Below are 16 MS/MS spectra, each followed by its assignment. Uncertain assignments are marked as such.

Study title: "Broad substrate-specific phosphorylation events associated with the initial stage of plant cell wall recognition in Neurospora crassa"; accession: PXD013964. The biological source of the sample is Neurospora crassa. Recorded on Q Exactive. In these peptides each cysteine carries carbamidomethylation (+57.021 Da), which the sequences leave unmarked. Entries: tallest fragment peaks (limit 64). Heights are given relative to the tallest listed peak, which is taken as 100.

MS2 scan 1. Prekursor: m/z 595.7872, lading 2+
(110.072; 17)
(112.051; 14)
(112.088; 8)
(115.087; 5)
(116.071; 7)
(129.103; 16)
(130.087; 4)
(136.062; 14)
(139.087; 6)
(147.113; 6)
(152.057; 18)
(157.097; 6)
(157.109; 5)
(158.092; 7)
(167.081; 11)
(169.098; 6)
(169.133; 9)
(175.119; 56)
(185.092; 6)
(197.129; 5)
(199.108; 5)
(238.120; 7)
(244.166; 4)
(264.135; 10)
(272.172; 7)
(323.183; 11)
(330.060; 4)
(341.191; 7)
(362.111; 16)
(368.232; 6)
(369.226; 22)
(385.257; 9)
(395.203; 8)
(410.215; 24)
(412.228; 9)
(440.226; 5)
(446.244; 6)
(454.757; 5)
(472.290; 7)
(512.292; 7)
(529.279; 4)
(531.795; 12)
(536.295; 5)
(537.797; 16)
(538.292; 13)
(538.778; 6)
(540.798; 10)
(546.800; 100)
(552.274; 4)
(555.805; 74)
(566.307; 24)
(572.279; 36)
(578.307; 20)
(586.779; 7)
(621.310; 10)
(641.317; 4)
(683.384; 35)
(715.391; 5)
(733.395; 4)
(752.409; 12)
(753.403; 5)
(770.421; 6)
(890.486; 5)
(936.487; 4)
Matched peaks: immonium R-17 112.09, a2 157.10, y1-18 157.11, y1-17 158.09, b2-18 167.08, y1 175.12, b2 185.09, b3-18 323.18, b3 341.19, y3-17 368.23, y3 385.26, b4-98 410.22, y8-98^2 454.76, y4 472.29, p-98^2 546.80, y9^2 552.27, p-18^2 586.78, b6-98 621.31, y6 683.38, y7-98 752.41, y7-98 isotope 753.40
Rank 1: SPRS(+79.97)PNSPLR (prob. 55%) / S(+79.97)PRSPNSPLR (prob. 45%)

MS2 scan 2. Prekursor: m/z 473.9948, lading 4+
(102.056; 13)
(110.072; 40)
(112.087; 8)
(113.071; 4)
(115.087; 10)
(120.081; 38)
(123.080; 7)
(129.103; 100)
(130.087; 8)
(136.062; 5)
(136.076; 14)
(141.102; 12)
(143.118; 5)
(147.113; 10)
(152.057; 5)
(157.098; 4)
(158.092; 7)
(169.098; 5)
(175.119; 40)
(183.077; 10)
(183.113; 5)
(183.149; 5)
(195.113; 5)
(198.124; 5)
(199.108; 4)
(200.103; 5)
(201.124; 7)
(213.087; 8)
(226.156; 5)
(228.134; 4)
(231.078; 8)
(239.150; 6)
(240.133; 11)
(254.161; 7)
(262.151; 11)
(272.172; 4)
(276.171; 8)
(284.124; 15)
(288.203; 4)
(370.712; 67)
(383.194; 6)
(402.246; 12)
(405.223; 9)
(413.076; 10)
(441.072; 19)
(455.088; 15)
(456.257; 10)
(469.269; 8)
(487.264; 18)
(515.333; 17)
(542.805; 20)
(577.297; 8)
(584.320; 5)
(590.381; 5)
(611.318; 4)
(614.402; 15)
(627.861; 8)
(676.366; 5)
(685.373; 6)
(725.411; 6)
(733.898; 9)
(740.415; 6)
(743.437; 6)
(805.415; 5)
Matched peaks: immonium R-17 112.09, immonium F 120.08, y1-17 158.09, y1 175.12, b2-17 183.08, b2 200.10, int PDA 284.12, y6^2 370.71, int PDAV 383.19, y7-98^2 405.22, y4 487.26, y9-98^2 542.81, b6 611.32, y11-98^2 627.86, y12-98^2 685.37, y13-98^2 733.90, y6 740.42
Rank 1: AQKPDAVFKS(+79.97)PRPSQR picked at isotope +1 (prob. 99%)

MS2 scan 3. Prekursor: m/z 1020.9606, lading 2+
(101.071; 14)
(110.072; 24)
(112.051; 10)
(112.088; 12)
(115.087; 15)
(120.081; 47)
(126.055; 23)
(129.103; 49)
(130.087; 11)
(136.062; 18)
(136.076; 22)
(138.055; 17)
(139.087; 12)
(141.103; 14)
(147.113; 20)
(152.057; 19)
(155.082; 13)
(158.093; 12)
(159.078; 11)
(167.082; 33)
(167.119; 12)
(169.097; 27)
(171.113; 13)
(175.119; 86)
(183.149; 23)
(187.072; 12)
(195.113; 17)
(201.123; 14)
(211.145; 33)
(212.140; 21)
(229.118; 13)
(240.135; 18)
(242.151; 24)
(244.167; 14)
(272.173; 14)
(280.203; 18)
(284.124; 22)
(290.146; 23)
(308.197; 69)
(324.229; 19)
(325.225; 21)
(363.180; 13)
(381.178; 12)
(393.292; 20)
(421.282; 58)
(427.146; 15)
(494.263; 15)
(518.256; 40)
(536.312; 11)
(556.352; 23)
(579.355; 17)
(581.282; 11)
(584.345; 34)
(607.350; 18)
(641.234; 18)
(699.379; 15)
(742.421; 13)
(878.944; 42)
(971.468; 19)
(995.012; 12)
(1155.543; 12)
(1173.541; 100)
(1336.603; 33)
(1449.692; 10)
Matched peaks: immonium R-17 112.09, immonium Y 136.08, y1-17 158.09, a2 159.08, y1 175.12, b2 187.07, b3 284.12, y2 290.15, int PPL 308.20, int PLL 324.23, b4 381.18, int PPLL 421.28, b5 494.26, y4 518.26, a6 579.36, int PPLLY 584.35, b6 607.35, y16-98^2 878.94, y11-98 1173.54, y12-98 1336.60, y13-98 1449.69
Rank 1: DAPPLLYPSSSLS(+79.97)DVEDR (prob. 35%) / DAPPLLYPSSS(+79.97)LSDVEDR (prob. 30%) / DAPPLLYPSS(+79.97)SLSDVEDR (prob. 20%) / DAPPLLYPS(+79.97)SSLSDVEDR (prob. 15%)

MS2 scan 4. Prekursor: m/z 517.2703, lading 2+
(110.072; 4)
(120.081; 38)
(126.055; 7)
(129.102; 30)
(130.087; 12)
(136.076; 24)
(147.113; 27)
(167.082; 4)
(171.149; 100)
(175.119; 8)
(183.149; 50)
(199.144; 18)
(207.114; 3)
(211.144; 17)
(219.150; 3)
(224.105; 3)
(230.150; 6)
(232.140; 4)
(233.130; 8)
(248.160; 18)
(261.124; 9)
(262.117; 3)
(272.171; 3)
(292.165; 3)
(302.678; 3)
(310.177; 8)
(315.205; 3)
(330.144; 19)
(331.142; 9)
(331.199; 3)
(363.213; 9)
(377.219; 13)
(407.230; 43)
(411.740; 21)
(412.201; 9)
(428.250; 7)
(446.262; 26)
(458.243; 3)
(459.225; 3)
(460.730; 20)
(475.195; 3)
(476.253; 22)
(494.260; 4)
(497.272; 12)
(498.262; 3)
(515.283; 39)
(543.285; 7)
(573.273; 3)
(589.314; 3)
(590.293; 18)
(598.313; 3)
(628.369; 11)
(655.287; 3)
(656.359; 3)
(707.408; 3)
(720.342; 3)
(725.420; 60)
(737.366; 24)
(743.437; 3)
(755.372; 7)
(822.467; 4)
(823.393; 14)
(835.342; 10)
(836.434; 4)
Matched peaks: y1-18 129.10, y1-17 130.09, y1 147.11, a2 183.15, b2 211.14, y2-18 230.15, y2 248.16, y3-18 331.20, y7-98^2 363.21, y8-98^2 411.74, y7^2 412.20, y4-18 428.25, y4 446.26, y8^2 460.73, int PPLS(+79.97) 475.20, y5-98 515.28, y6-98 628.37, y7-98 725.42, y8-98 822.47, y7 823.39
Rank 1: LPPLS(+79.97)PTTK (prob. 99%)

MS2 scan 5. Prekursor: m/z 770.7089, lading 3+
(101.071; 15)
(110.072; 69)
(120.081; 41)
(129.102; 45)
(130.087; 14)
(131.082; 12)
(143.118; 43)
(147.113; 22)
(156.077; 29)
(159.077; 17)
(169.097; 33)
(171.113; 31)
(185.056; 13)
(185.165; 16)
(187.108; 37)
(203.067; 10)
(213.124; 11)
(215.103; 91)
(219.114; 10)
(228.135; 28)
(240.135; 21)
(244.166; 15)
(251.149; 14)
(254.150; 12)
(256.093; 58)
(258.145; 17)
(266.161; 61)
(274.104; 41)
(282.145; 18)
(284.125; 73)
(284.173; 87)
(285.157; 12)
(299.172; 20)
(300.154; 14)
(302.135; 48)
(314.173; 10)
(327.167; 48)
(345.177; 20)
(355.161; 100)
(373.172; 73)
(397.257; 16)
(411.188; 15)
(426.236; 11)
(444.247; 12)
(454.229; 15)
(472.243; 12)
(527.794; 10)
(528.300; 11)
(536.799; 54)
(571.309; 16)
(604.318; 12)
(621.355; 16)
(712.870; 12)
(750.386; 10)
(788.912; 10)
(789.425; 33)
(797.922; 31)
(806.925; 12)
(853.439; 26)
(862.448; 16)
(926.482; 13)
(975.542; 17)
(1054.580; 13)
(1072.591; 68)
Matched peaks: immonium Q 101.07, immonium H 110.07, y1-18 129.10, y1-17 130.09, int SA-28 131.08, int AV-28 143.12, y1 147.11, int SA 159.08, int AV 171.11, int DS-18 185.06, a2 187.11, int DS 203.07, b2 215.10, int VQ 228.14, int KE-18 240.14, int HI 251.15, int DSA-18 256.09, int KE 258.15, y2-18 266.16, int DSA 274.10, int GLE-18 282.15, b3-18 284.13, y2 284.17, int VQG 285.16, int AVQ 299.17, int GLE 300.15, b3 302.14, int LEA 314.17, a4 345.18, b4-18 355.16, b4 373.17, y3 397.26, a5 444.25, b5-18 454.23, b5 472.24, y9-18^2 527.79, y9-18^2 isotope 528.30, y9^2 536.80, y10-98^2 571.31, y5-17 604.32, y6 750.39, y15-98^2 806.93, y8 975.54, y9-18 1054.58, y9 1072.59
Rank 1: VDSAVQGLEATS(+79.97)PPKESHIHK (prob. 98%)

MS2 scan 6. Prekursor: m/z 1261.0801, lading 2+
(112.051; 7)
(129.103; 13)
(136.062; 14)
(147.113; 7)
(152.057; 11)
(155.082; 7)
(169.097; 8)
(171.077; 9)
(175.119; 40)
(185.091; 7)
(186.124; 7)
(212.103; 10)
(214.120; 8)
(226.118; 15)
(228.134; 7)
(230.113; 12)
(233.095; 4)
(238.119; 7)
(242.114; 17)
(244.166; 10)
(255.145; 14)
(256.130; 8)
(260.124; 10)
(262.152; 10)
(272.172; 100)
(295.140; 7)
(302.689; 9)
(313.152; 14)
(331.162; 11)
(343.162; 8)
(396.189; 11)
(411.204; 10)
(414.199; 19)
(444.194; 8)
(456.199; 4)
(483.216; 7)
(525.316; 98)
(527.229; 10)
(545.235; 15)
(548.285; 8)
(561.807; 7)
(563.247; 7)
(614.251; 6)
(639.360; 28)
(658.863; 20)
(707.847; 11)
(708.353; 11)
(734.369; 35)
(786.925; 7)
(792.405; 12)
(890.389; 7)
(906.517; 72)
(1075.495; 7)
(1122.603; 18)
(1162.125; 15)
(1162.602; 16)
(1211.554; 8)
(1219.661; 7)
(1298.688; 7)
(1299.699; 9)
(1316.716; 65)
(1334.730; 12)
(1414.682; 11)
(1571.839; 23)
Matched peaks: int PG 155.08, b2-18 171.08, y1 175.12, int NP 212.10, int LN 228.13, int SAA 230.11, int TM 233.10, int PGT-18 238.12, b3-18 242.11, y2-17 255.15, int PGT 256.13, b3 260.12, y2 272.17, b4-18 313.15, b4 331.16, b5-18 414.20, y5 525.32, b6-18 545.24, b6 563.25, y6 639.36, y13-98^2 658.86, y13^2 707.85, y13^2 isotope 708.35, y9 906.52, y11-98 1122.60, y12-98 1219.66, y13-98 1316.72, y13 1414.68, y16-98 1571.84
Rank 1: TSAATMSSNPGTPPFS(+79.97)PGLNPGVPR picked at isotope +1 (prob. 90%) / TSAATMSSN(+0.98)PGTPPFS(+79.97)PGLNPGVPR (prob. 10%)

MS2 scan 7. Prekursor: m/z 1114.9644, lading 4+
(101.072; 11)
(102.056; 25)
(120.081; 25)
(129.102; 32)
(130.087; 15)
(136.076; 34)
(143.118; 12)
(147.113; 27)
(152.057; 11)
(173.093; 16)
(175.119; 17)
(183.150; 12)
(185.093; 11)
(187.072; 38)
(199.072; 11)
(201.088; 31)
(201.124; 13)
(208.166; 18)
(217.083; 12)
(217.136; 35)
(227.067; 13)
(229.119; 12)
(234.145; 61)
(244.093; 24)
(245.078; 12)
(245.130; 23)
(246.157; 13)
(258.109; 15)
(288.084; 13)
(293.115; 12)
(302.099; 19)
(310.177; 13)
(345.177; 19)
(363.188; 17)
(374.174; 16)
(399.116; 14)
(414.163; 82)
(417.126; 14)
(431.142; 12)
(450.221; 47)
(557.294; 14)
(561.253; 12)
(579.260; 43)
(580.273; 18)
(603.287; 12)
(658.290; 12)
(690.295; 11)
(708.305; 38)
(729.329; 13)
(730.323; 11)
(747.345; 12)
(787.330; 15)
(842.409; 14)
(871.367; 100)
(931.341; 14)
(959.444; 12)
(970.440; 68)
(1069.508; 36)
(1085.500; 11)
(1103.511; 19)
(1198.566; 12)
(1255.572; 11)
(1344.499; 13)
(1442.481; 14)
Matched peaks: none
Rank 1: no confident match

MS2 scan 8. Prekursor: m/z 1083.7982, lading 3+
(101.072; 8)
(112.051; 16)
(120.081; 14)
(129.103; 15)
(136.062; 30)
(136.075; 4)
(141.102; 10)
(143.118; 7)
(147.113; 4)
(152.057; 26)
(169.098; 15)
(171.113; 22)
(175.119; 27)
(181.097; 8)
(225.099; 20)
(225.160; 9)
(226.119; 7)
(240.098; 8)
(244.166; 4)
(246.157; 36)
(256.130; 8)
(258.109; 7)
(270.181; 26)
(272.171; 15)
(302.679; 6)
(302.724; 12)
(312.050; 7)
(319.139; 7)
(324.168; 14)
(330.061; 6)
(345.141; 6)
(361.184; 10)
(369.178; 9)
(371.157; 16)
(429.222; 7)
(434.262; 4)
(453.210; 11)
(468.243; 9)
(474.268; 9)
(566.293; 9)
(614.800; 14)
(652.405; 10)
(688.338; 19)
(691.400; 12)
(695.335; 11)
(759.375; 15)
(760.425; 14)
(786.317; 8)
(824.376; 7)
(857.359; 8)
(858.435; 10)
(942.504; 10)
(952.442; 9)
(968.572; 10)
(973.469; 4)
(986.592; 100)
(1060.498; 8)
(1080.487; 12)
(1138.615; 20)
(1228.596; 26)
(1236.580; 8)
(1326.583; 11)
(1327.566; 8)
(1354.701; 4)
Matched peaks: none
Rank 1: no reliable match

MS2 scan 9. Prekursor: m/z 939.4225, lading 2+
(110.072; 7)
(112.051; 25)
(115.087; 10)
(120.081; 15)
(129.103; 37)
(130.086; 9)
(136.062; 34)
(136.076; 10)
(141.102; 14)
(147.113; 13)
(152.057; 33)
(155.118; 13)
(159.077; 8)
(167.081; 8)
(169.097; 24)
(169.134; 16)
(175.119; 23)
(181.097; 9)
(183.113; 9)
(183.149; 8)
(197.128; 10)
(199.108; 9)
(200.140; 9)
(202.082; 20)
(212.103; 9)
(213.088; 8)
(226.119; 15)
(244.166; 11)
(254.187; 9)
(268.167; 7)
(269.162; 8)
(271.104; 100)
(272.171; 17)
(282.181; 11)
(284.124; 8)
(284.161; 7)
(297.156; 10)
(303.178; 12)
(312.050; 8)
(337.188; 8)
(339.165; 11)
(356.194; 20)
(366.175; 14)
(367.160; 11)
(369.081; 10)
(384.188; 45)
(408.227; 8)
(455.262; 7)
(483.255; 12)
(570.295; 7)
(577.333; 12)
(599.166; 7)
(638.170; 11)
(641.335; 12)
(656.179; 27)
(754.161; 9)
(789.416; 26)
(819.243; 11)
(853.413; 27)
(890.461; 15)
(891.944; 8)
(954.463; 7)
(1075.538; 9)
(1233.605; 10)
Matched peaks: y1-18 129.10, y1-17 130.09, immonium Y 136.08, y1 147.11, b2 202.08, b3-98 271.10, int PDA 284.12, b3 369.08, b4-98 384.19, b5-98 483.26, y4 570.30, y5-64 577.33, y5 641.34, y7-64 789.42, y7 853.41, y8-64 890.46, y8 954.46, y10-64 1075.54, y12-64 1233.61
Rank 1: SNS(+79.97)IVSANATPDAM(+15.99)YLK (prob. 75%) / SNSIVS(+79.97)ANATPDAM(+15.99)YLK (prob. 15%) / S(+79.97)NSIVSANATPDAM(+15.99)YLK (prob. 5%)

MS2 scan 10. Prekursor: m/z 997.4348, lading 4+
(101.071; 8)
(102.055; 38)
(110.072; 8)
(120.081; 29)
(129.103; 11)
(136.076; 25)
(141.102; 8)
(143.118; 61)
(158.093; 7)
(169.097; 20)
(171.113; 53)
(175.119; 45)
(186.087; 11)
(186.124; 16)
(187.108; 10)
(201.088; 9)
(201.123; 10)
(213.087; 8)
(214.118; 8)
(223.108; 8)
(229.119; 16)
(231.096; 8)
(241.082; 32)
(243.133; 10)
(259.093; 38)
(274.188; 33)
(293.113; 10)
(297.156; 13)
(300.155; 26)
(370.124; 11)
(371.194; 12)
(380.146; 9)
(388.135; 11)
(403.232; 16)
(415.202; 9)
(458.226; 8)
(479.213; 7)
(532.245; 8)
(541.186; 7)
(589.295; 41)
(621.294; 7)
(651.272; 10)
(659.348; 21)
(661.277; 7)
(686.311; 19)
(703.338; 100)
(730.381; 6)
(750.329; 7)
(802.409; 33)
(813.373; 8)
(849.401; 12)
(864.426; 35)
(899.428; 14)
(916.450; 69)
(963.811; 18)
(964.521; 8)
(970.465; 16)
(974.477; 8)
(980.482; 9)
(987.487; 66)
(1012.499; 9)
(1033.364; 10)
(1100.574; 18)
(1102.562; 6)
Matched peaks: none
Rank 1: no confident match

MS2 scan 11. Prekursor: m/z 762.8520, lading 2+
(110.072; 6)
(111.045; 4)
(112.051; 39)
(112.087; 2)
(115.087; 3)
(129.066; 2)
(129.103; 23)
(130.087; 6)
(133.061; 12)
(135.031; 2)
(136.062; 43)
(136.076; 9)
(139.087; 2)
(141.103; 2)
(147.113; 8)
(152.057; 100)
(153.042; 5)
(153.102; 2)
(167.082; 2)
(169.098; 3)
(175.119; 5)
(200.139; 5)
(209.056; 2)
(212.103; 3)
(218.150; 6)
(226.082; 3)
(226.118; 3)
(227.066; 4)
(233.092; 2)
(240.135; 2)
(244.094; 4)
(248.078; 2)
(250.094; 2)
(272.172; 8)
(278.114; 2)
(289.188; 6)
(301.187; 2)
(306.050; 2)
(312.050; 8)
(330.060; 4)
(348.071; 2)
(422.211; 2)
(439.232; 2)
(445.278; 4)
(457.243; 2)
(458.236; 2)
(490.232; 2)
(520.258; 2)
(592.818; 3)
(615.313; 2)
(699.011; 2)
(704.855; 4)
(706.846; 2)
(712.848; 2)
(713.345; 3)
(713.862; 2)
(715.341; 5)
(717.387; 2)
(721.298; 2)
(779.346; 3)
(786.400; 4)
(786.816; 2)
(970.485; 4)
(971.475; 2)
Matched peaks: none
Rank 1: not identified

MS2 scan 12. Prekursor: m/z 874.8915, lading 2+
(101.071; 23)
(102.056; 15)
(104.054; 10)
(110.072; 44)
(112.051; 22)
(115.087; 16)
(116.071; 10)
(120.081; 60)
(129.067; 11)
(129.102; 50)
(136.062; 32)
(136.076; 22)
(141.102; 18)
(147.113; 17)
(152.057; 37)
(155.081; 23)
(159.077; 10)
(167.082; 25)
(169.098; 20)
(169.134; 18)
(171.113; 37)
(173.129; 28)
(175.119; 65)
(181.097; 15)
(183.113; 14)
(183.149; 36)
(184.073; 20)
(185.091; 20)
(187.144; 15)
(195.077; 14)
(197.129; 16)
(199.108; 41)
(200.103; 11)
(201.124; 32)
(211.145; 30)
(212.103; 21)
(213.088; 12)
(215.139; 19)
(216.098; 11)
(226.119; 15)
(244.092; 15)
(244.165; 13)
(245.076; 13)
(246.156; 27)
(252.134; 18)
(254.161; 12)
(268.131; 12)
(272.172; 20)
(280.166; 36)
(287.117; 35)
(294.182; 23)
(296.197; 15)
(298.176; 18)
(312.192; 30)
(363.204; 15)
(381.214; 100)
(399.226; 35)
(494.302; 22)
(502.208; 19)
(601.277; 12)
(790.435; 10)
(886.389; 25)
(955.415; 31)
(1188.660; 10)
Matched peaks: immonium Q 101.07, immonium M 104.05, immonium H 110.07, a2 171.11, b2-18 181.10, b2 199.11, int PLS-18 280.17, y2 287.12, b3-18 294.18, int PLS 298.18, b3 312.19, b4-18 381.21, b4 399.23, b5-18 494.30, y4 502.21, y5 601.28, y8 886.39, y9-98 955.42
Rank 1: TPLSIPSS(+79.97)PGMVSQHM (prob. 90%) / TPLSIPS(+79.97)SPGMVSQHM (prob. 10%)

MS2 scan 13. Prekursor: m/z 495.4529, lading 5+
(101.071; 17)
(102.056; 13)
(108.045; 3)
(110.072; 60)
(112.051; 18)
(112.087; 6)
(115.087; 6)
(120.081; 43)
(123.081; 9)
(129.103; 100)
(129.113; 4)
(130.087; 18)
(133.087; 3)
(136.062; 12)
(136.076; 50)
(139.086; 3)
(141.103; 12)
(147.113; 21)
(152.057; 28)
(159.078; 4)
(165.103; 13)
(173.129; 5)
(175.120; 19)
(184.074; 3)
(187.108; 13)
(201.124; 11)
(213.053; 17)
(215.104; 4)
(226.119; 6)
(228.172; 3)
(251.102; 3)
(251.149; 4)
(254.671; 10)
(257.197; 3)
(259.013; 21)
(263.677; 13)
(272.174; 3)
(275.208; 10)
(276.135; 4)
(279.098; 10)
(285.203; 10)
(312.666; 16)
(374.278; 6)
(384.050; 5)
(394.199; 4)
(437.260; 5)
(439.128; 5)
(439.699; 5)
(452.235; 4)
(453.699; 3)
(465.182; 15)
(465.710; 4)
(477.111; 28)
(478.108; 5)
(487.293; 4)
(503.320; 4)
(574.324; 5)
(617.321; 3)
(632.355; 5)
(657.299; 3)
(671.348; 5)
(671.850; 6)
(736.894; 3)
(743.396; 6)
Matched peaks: none
Rank 1: unknown

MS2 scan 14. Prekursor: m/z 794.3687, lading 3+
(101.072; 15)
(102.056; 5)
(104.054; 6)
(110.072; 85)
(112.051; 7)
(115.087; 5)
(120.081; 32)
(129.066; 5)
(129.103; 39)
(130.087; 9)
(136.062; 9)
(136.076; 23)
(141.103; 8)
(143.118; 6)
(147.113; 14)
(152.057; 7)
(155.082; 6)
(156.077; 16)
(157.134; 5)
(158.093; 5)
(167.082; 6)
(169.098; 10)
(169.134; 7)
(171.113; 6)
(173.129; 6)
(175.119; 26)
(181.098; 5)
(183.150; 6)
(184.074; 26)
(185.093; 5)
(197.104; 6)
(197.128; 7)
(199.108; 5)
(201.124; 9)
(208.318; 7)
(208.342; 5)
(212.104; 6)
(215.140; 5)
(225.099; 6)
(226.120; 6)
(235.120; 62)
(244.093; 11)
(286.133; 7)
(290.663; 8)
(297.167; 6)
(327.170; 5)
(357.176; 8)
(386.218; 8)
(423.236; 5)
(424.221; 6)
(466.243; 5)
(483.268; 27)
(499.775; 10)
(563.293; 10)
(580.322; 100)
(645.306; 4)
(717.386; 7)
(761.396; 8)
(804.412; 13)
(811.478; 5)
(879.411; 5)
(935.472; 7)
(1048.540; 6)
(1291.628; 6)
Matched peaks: immonium Q 101.07, immonium M 104.05, immonium H 110.07, immonium F 120.08, y1-17 158.09, y1 175.12, int SH-28 197.10, int PN 212.10, int SH 225.10, b2 235.12, int QD 244.09, y5^2 290.66, int IQD 357.18, y3 386.22, y4-17 466.24, y4 483.27, y5-17 563.29, y5 580.32, y6 717.39, y7 804.41, b8-98 879.41, y9 1048.54, y11 1291.63
Rank 1: HPS(+79.97)FTQQAIQDLMSHPPPNR (prob. 65%) / HPSFT(+79.97)QQAIQDLMSHPPPNR (prob. 30%)

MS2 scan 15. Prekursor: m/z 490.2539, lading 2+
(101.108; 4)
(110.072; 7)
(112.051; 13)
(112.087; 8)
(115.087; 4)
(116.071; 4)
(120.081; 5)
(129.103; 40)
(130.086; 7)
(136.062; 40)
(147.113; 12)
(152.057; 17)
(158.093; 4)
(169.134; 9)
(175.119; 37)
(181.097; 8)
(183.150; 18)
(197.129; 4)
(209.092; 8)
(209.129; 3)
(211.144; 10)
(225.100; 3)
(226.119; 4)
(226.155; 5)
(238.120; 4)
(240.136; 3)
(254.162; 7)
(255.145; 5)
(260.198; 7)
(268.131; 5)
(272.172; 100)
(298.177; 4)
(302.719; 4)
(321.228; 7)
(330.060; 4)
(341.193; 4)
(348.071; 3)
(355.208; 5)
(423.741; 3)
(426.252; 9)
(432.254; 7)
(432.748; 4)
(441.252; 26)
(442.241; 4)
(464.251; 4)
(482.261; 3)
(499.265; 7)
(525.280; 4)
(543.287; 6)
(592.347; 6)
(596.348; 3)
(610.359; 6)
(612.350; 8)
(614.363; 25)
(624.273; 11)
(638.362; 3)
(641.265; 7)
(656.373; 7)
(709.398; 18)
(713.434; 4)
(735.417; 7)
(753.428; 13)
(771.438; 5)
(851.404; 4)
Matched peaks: a1 101.11, immonium R-17 112.09, y1-17 158.09, y1 175.12, b2-17 209.13, b2 226.16, y2-18 254.16, y2-17 255.15, y2 272.17, int PLS 298.18, b3-18 321.23, y3-98 355.21, y5-98 543.29, b6-98 610.36, y5 641.27, y6-98 656.37, y7-98 753.43, y7 851.40
Rank 1: KPLSTT(+79.97)PR (prob. 90%) / KPLS(+79.97)TTPR (prob. 5%)

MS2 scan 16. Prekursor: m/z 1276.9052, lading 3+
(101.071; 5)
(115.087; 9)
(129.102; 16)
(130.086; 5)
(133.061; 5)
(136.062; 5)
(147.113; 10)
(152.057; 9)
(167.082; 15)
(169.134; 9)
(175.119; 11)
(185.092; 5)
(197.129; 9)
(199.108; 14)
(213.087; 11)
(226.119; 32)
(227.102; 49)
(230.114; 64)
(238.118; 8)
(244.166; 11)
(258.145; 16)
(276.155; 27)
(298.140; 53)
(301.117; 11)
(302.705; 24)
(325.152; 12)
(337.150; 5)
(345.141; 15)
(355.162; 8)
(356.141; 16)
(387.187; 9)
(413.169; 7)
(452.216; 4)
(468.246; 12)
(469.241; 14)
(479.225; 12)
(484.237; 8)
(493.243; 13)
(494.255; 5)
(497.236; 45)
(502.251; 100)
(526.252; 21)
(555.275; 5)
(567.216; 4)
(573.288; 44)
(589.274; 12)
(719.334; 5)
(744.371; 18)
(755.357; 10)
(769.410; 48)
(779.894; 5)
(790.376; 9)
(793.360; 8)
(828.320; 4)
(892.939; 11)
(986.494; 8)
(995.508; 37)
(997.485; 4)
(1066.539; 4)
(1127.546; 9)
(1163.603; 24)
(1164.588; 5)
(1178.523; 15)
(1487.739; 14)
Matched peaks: none
Rank 1: unknown